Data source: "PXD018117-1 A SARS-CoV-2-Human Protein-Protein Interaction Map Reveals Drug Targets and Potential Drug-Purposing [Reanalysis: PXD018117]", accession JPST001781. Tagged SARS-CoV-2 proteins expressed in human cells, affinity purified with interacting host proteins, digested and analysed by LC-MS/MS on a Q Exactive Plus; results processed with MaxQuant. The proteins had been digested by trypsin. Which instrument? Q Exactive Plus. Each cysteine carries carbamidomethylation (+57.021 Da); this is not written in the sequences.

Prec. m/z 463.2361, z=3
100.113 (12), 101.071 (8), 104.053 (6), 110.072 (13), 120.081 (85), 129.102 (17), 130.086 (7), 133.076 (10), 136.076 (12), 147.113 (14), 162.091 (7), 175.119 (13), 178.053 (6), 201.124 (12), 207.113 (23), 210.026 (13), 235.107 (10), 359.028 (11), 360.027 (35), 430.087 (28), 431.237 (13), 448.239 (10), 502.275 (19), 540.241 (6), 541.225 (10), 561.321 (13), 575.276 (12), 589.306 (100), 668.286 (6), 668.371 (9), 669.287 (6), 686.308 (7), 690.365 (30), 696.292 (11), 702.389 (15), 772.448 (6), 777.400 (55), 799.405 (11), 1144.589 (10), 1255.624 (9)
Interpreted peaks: y1 (175.119) | y3 (431.237) | y4 (502.275) | y5 (589.306) | y6 (702.389) | b6 (686.308) | b7 (799.405) | b5-H2O (540.241) | b5-NH3 (541.225) | b6-NH3 (669.287) | a1 (101.071)
Interpretation: QSLNDQISAQQR, 90%
Elemental formula: C55H94N20O22
Matched intensity: 30%
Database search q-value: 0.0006
Measured neutral mass: 1386.686 Da
Stretches of unproven order: Q1-Q6